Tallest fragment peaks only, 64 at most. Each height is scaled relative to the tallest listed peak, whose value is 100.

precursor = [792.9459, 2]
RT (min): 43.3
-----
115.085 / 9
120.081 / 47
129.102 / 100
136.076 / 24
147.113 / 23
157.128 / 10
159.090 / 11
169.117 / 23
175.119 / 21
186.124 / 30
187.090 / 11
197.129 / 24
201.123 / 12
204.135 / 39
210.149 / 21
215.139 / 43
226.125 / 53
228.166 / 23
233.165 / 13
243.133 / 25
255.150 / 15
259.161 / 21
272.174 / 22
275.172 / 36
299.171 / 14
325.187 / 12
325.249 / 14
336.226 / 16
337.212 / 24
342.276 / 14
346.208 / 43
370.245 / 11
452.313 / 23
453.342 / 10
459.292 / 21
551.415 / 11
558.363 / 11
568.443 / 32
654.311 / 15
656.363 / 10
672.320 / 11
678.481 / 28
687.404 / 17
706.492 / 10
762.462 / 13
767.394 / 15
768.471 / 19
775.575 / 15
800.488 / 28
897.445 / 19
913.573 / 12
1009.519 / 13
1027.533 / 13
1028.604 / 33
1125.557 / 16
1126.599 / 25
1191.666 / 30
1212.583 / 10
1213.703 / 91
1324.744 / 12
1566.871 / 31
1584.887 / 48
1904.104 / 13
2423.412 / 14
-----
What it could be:
  ELEGKDILEVIAAGK: near certain
Modifications: none | Precursor mass error: +0.1 ppm | Bonds covered: 11 of 14 | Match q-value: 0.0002
Assigned peaks: {"y1-H2O": 129.102, "precursor": 1584.887, "y4": 346.208, "a2": 215.139, "y2": 204.135, "y3": 275.172, "y10": 1028.604, "y2-H2O": 186.124, "y8": 800.488, "b2": 243.133, "b10": 1126.599, "y1": 147.113, "y5": 459.292, "y7": 687.404, "b6-H2O": 654.311, "b7-H2O": 767.394, "b9": 1027.533, "b9-H2O": 1009.519, "y13-H2O": 1324.744, "y9": 913.573, "b6": 672.320, "y6": 558.363}

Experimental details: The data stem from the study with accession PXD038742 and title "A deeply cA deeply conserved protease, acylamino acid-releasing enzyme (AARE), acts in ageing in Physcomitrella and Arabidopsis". The study examines the role of acylamino acid-releasing enzymes (AARE), proteases acting on oxidized proteins, in plant ageing in the moss Physcomitrella and in Arabidopsis. Proteomics here covers immunoprecipitations of Citrine-tagged PpAARE isoforms from Physcomitrella protonema to identify the tagged protein and its interaction partners, including other AARE isoforms. Sample details: organism: Physcomitrella patens. Enzymatic digestion was performed using trypsin. Spectra from Q Exactive.